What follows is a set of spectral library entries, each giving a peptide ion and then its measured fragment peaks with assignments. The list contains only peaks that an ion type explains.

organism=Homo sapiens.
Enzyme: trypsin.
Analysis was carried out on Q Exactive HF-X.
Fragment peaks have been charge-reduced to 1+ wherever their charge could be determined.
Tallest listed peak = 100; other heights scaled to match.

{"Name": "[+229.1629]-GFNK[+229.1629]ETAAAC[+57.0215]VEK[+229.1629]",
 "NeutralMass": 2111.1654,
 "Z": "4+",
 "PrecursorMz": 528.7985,
 "data": [[120.081, 21, "Imm-F"], [133.043, 14, "Imm-C(cam)"], [230.170, 100, "cleaved tag"], [376.276, 46, "y1"], [453.285, 6, "b4++"], [505.319, 40, "y2"], [559.325, 11, "b6-H2O++"], [604.387, 21, "y3"], [1006.605, 14, "a5"], [1034.603, 24, "b5"], [1135.652, 39, "b6"], [1206.689, 51, "b7"], [1277.725, 35, "b8"]]}
Estimated confidence: almost certain, 99%